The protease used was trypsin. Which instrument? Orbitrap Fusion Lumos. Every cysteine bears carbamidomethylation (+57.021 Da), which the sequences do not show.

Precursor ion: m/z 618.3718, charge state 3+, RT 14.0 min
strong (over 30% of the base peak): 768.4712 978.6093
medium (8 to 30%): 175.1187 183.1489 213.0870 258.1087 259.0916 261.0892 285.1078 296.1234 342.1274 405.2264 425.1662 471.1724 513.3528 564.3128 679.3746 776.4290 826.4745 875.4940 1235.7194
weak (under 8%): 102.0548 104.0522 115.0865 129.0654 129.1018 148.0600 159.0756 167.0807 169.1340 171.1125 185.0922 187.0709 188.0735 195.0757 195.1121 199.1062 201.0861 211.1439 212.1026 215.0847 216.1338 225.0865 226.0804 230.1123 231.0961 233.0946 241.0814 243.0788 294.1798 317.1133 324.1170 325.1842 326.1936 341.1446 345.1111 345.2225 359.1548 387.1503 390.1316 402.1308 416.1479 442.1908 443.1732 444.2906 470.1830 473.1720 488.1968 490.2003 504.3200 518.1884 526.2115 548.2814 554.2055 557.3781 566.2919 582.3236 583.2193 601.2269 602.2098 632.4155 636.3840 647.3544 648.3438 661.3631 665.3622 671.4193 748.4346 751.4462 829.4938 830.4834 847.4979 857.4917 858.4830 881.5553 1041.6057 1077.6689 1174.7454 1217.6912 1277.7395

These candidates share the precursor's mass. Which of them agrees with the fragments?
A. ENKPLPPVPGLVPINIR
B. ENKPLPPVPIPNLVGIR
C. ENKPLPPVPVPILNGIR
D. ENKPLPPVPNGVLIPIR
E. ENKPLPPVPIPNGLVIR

Candidate B. For the b and y ions, the match counts are 10 for A, 15 for B, 11 for C, 10 for D and 13 for E.

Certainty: 99%
Fragment ions: 102.05 [a_1+], 175.12 [y_1+], 226.08 [b_2-H2O+], 294.18 [internal PPV], 325.18 [internal IPN], 345.22 [y_3+], 444.29 [y_4+], 504.32 [internal PLPPV], 557.38 [y_5+], 564.31 [b_5-H2O+], 582.32 [b_5+], 636.38 [y_12++], 661.36 [b_6-H2O+], 671.42 [y_6+], 679.37 [b_6+], 748.43 [a_7+], 751.45 [y_7-NH3+], 768.47 [y_7+], 776.43 [b_7+], 847.50 [a_8+], 857.49 [b_8-H2O+], 858.48 [b_8-NH3+], 875.49 [b_8+], 881.56 [y_8+], 978.61 [y_9+], 1077.67 [y_10+], 1174.75 [y_11+]